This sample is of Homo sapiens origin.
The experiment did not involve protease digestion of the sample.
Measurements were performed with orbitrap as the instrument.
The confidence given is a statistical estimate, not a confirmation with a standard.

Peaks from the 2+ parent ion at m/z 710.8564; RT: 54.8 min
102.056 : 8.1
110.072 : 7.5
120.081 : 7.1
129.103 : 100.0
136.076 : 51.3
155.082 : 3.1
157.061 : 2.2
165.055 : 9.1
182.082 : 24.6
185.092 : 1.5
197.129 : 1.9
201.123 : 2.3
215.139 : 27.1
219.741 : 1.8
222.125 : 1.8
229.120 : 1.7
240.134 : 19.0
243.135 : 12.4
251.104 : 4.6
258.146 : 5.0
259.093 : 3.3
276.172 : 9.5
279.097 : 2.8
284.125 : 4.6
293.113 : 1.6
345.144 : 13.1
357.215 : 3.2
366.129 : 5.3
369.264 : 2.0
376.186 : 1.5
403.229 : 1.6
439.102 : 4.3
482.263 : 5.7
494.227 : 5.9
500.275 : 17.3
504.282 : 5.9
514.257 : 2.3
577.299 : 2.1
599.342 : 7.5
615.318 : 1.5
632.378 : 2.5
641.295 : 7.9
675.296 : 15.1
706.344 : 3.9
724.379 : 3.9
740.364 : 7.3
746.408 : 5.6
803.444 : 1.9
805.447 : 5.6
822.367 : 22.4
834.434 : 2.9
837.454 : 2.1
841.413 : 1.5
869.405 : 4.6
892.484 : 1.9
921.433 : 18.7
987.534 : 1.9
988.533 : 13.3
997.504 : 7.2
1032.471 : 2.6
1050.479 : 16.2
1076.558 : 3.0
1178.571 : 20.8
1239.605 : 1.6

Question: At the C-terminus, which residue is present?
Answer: Y (tyrosine).

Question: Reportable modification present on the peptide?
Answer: Modifications to report: none.

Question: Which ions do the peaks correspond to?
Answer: imm(E) (102.056), imm(F) (120.081), imm(Y) (136.076), y1 (182.082), int EV-CO (201.123), a2 (215.139), int EV (229.120), int EK-H2O (240.134), b2 (243.135), int DY-CO (251.104), int EK (258.146), int FK (276.172), int DY (279.097), y2 (345.144), int KEV (357.215), int SDY (366.129), int EVF (376.186), b4-H2O (482.263), int KSDY (494.227), b4 (500.275), int KEVF (504.282), b5 (599.342), y5 (675.296), b6 (746.408), y6 (822.367), y7 (921.433), y8-H2O (1032.471), y8 (1050.479), b9 (1076.558), y9 (1178.571), b10 (1239.605)

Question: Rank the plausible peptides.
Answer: LEKEVFKSDYY
Match probability: 99%

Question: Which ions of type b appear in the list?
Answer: b2, b4, b5, b6, b9 and b10.

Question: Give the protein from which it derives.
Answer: Protein polybromo-1 (PBRM1, Q86U86), residues 1013 to 1023.